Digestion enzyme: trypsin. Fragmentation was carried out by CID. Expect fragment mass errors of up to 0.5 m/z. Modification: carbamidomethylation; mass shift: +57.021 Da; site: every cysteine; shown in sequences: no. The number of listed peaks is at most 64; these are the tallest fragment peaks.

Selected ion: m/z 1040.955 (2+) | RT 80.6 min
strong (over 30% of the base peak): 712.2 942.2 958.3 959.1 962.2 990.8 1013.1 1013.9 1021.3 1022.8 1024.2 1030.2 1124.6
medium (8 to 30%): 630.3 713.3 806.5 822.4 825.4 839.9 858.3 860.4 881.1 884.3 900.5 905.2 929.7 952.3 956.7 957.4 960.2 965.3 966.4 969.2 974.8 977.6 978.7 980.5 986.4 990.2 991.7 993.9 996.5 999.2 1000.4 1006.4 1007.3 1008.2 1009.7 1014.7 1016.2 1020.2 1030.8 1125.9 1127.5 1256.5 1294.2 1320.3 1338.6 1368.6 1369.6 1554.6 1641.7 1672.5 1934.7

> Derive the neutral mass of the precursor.
The neutral mass is 2079.895 Da, from (m/z − 1.00728) × 2.

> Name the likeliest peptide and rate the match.
FYESWEDSPDIGFVMMK (confidence 0.99)

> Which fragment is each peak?
ion	m/z
y6	712.2
y7	825.4
b7	957.4
y10	1124.6
b10	1256.5
y12	1368.6
y13	1554.6
y14	1641.7
b14	1672.5
b16	1934.7